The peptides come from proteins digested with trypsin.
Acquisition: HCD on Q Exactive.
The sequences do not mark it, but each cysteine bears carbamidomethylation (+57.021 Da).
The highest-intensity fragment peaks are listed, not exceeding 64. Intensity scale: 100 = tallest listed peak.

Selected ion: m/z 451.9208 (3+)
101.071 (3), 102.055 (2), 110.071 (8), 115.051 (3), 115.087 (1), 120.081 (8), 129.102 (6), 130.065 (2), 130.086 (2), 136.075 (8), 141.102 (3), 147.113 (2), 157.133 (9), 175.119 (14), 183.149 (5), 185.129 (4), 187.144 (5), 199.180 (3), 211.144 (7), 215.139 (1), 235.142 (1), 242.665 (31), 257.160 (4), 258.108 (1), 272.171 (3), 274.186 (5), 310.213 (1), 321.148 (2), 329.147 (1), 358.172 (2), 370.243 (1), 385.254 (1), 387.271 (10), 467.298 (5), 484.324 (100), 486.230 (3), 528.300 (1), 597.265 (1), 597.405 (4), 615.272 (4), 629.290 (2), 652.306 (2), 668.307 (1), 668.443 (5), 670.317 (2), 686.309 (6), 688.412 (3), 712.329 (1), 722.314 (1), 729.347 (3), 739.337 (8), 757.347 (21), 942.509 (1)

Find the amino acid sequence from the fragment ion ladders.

At charge 3+, a precursor m/z of 451.9208 gives a neutral mass of 1352.741 Da.

Start at 19.018 (water plus a proton) and follow the y series from the C-terminus:
y1 175.119: +156.101 = R
y2 274.186: +99.067 = V
y3 387.271: +113.085 = L/I
y4 484.324: +97.053 = P
y5 597.405: +113.081 = L/I
y6 668.443: +71.038 = A
MH+ exceeds the last y ion by 685.30, corresponding to an unread stretch

Stepping through the b ions from the N-terminus, beginning from a proton (1.007):
b(n) 358.172: +357.165 = an unread stretch
b(n) 486.230: +128.058 = Q
b(n) 615.272: +129.042 = E
b(n) 686.309: +71.037 = A
b(n) 757.347: +71.038 = A

From these steps alone: {357.165}QEAALPLVR. Read L as L or I.

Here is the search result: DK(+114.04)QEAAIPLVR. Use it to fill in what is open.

DK(+114.04) accounts for the 357.165 gap (calc. 357.165).
Calculated mass 1352.741 Da; observed 1352.741 Da.

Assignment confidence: confident
Peak assignments: 175.119 -> y1 | 274.186 -> y2 | 387.271 -> y3 | 484.324 -> y4 | 242.665 -> y4++ | 597.405 -> y5 | 668.443 -> y6 | 370.243 -> y7++ | 358.172 -> b2 | 486.230 -> b3 | 615.272 -> b4 | 686.309 -> b5 | 757.347 -> b6 | 257.160 -> y2-NH3 | 467.298 -> y4-NH3 | 597.265 -> b4-H2O | 739.337 -> b6-H2O | 729.347 -> a6 | 157.133 -> int AI-CO | 183.149 -> int IP-CO | 185.129 -> int AI | 211.144 -> int IP | 258.108 -> int QE | 310.213 -> int PLV | 329.147 -> int QEA | 101.071 -> immonium Q | 102.055 -> immonium E